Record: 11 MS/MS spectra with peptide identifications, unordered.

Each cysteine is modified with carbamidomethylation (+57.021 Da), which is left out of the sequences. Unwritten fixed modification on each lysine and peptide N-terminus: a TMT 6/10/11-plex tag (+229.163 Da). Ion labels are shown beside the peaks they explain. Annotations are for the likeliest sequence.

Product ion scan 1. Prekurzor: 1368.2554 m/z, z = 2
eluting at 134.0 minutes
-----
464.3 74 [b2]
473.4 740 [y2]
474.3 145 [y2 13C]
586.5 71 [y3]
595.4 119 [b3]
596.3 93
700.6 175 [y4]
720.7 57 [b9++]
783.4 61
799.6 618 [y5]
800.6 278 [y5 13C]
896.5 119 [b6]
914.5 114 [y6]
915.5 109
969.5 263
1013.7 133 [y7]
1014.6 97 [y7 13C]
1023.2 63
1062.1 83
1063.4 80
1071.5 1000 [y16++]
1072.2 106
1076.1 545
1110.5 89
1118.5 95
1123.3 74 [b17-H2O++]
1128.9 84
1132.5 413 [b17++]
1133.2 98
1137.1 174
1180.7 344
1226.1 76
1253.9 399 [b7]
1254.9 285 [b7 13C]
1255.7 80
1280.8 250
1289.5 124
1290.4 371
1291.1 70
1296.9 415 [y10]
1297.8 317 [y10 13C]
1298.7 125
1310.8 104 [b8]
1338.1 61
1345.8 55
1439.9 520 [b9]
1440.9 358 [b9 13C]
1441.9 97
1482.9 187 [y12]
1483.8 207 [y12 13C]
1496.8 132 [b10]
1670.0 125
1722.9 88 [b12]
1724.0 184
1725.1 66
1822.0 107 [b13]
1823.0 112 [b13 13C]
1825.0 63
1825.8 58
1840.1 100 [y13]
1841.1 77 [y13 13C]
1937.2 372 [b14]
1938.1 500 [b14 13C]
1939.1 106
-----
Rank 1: FSMPGFKGEGPEVDVNLPK
Assignment confidence: 0.99
Alternatives: none
Intensity explained: 67%; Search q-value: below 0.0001; From protein: Neuroblast differentiation-associated protein AHNAK (AHNAK, Q09666); Taxon: Homo sapiens; Neutral mass: 2734.496 Da

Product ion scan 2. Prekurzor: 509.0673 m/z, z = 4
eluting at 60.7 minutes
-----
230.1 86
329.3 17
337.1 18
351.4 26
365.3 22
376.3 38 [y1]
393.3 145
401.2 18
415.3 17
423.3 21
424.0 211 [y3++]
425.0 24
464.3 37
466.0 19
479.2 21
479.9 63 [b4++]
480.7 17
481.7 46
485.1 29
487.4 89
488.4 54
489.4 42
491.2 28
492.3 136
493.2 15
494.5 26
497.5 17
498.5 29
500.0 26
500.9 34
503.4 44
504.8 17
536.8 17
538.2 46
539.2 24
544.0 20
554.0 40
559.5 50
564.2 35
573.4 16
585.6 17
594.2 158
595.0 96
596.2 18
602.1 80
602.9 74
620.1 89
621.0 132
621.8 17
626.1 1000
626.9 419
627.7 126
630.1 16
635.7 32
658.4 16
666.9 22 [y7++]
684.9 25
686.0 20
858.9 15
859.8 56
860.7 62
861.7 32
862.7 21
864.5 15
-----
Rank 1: NKQENDKLK
Assignment confidence: 0.90
Alternatives: none
Intensity explained: 8%; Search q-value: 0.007; From protein: Uveal autoantigen with coiled-coil domains and ankyrin repeats (UACA, Q9BZF9); Taxon: Homo sapiens; Neutral mass: 2032.240 Da

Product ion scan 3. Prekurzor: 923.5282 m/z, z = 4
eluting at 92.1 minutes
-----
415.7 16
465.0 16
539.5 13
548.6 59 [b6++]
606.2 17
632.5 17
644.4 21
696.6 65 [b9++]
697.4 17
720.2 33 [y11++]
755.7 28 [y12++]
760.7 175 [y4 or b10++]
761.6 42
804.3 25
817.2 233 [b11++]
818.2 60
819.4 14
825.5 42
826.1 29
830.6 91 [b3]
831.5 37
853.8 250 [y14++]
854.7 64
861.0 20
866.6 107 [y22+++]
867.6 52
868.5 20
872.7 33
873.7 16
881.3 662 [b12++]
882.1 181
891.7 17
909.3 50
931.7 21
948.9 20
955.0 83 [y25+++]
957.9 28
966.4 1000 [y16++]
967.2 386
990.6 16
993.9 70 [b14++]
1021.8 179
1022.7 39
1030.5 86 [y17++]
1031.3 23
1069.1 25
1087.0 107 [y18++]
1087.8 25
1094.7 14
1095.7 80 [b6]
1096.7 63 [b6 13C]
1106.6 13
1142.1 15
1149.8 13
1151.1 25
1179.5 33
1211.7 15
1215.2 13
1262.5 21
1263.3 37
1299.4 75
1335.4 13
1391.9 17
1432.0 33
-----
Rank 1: NKEPPAPAQQLQPQPVAVQGPEPARVEK
Assignment confidence: 0.99
Alternatives: none
Intensity explained: 62%; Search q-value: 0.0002; From protein: Putative divalent cation/proton antiporter TMEM165 (TMEM165, Q9HC07); Taxon: Homo sapiens; Neutral mass: 3690.084 Da

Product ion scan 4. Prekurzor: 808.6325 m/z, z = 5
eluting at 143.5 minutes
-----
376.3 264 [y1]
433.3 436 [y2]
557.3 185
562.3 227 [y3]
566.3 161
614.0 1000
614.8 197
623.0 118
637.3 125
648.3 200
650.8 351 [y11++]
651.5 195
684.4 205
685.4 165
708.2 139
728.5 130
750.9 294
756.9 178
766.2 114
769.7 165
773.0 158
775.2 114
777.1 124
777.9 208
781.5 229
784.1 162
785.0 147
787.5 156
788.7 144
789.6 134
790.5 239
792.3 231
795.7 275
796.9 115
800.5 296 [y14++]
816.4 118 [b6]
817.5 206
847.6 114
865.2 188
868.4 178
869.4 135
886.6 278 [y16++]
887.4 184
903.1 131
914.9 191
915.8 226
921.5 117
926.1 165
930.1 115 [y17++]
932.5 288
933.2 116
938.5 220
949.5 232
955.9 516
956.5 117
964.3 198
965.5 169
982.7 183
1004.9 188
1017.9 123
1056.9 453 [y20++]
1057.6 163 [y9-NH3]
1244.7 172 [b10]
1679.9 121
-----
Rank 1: GEETGIDVTLPTGEVTVPGVSGDVSLPEIATGGLEGK
Assignment confidence: 0.90
Alternatives: none
Intensity explained: 22%; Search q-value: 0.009; From protein: Neuroblast differentiation-associated protein AHNAK (AHNAK, Q09666); Taxon: Homo sapiens; Neutral mass: 4038.126 Da

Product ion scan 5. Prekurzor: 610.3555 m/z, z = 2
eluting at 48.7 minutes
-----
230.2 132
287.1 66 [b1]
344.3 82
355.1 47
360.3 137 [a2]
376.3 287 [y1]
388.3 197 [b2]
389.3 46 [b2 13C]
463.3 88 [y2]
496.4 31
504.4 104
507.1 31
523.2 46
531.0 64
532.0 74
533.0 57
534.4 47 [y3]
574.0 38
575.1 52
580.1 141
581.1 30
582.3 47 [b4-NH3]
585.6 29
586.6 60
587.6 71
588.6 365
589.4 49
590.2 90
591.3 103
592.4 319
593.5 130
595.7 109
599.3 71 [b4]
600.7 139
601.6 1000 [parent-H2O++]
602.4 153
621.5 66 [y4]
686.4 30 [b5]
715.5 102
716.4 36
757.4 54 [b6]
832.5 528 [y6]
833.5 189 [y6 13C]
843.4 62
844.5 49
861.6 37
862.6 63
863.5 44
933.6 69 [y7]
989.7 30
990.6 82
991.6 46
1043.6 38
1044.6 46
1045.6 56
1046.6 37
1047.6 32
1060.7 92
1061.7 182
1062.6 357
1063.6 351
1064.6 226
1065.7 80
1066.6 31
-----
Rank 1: GTPNSASK
Assignment confidence: 0.98
Alternatives: none
Intensity explained: 39%; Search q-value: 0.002; From protein: Ankyrin repeat domain-containing protein 11 (ANKRD11, Q6UB99); Taxon: Homo sapiens; Neutral mass: 1218.696 Da

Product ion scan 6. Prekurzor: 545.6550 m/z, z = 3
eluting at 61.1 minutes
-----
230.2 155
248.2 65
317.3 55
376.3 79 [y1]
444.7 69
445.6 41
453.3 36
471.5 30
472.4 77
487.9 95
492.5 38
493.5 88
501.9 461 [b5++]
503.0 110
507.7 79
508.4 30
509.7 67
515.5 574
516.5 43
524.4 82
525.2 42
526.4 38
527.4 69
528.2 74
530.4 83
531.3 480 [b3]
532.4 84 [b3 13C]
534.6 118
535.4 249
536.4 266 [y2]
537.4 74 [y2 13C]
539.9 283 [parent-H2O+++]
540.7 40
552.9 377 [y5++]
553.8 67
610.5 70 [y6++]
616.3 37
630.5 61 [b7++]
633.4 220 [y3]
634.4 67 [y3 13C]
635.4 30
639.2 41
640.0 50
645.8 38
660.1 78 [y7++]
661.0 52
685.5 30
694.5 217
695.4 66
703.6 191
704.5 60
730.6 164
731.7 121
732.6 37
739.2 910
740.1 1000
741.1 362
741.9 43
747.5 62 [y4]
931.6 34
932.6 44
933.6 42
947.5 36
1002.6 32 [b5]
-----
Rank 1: SVDKNPCK
Assignment confidence: 0.99
Alternatives: none
Intensity explained: 31%; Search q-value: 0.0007; From protein: E3 ubiquitin-protein ligase RBBP6 (RBBP6, Q7Z6E9); Taxon: Homo sapiens; Neutral mass: 1633.943 Da

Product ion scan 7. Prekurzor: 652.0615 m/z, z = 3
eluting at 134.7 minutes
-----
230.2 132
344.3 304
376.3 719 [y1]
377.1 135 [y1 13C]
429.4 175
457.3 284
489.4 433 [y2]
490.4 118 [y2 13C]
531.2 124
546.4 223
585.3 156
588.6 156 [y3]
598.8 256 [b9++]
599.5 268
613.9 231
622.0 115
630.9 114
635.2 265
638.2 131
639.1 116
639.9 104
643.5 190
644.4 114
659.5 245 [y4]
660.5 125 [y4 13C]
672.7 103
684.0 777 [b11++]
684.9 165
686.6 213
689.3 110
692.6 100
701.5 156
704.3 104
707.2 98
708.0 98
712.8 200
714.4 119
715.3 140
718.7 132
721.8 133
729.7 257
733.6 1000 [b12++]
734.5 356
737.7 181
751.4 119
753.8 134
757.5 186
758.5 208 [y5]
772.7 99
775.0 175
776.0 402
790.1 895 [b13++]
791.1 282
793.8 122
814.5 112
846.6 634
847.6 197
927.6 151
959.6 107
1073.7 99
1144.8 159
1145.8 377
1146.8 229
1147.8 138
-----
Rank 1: AHCFLPAGIVAVLK
Assignment confidence: 0.98
Alternatives: none
Intensity explained: 35%; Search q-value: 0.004; From protein: Protein ecdysoneless homolog (ECD, O95905); Taxon: Homo sapiens; Neutral mass: 1953.163 Da

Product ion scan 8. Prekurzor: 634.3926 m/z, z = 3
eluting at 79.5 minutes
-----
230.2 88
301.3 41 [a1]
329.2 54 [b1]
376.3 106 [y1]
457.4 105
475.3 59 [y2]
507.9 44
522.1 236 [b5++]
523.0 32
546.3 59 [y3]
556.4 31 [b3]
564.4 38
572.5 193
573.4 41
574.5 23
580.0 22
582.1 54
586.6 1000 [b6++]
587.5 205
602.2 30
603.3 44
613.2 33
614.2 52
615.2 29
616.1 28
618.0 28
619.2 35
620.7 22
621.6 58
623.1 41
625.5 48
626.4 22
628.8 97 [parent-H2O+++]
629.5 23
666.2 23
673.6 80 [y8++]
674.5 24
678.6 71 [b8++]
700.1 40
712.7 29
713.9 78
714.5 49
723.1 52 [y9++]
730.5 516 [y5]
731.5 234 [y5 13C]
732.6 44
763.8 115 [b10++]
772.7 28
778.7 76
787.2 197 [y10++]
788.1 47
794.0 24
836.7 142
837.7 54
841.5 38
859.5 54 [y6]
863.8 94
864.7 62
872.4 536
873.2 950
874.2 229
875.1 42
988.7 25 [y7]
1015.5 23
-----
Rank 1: VQVKEEPSAVK
Assignment confidence: 0.99
Alternatives: none
Intensity explained: 43%; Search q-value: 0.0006; From protein: Proliferation marker protein Ki-67 (MKI67, P46013); Taxon: Homo sapiens; Neutral mass: 1900.156 Da

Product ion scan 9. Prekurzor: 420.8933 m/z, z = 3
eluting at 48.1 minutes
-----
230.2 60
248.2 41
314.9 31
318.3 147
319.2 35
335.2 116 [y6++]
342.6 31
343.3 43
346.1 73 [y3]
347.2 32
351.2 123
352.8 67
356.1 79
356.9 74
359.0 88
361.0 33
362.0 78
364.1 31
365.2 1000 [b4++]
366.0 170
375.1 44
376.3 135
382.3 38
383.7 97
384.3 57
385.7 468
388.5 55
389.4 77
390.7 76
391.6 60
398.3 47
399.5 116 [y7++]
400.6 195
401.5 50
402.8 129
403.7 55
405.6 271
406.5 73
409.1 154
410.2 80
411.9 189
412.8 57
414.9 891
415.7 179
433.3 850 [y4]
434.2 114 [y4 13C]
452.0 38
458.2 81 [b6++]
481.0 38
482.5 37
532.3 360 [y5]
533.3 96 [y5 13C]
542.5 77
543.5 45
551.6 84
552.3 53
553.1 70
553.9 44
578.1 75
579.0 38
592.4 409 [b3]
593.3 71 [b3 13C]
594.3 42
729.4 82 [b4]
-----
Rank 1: FSQHVSGNR
Assignment confidence: 0.95
Alternatives: none
Intensity explained: 39%; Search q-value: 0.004; From protein: MAP kinase-activating death domain protein (MADD, Q8WXG6); Taxon: Homo sapiens; Neutral mass: 1259.658 Da

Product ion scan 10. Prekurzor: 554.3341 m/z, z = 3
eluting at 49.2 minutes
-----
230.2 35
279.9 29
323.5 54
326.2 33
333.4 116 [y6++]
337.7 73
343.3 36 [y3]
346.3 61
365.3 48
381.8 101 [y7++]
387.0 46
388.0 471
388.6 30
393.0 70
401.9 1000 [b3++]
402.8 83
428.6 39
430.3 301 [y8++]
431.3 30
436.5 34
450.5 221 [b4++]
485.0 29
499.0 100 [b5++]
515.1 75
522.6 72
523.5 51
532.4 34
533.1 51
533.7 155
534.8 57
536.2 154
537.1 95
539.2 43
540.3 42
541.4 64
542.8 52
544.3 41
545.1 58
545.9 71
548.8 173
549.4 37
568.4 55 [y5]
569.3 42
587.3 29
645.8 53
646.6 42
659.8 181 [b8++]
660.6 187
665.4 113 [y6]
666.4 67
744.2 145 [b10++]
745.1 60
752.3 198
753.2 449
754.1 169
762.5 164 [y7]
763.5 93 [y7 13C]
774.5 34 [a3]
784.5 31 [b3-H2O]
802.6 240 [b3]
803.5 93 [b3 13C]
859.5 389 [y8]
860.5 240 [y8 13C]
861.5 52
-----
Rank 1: KSQPPPPQPAR
Assignment confidence: 0.99
Alternatives: none
Intensity explained: 49%; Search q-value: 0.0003; From protein: Collagen alpha-3(VI) chain (COL6A3, P12111); Taxon: Homo sapiens; Neutral mass: 1659.980 Da

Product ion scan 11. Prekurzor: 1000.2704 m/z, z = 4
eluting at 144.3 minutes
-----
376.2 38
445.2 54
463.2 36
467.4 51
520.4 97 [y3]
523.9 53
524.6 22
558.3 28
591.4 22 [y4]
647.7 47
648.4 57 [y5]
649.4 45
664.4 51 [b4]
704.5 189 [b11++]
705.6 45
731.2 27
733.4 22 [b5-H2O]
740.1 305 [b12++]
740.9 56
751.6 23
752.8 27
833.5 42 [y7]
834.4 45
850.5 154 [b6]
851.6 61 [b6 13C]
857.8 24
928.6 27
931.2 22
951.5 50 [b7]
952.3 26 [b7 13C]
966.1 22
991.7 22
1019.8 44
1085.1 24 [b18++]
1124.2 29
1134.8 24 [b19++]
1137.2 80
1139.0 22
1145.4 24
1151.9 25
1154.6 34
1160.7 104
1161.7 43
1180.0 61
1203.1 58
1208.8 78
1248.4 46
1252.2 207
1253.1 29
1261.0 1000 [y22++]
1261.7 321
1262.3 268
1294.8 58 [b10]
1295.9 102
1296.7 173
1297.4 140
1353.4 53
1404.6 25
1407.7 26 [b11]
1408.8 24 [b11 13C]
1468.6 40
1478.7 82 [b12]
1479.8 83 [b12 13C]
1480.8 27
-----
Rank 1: TEGFSVTLDDLAPDTTYLVQVQALTQEGQGAGSK
Assignment confidence: 0.90
Alternatives: none
Intensity explained: 47%; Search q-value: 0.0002; From protein: Ephrin type-A receptor 2 (EPHA2, P29317); Taxon: Homo sapiens; Neutral mass: 3997.052 Da

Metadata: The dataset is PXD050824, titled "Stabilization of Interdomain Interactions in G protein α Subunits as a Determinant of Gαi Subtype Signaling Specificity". Organism(s): Homo sapiens. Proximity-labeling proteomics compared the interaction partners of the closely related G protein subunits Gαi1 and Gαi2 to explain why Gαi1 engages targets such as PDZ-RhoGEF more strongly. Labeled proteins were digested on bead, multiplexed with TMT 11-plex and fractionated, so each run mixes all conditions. On-bead tryptic digestion of proximity-labeled proteins, TMT 11-plex labeling, high-pH reversed-phase fractionation into eight fractions; nanoLC C18 50 cm, Orbitrap Fusion with multinotch SPS-MS3 quantitation. Protease: trypsin. Instrument: Orbitrap Fusion; fragmentation: CID. Expect fragment mass errors of up to 0.5 m/z.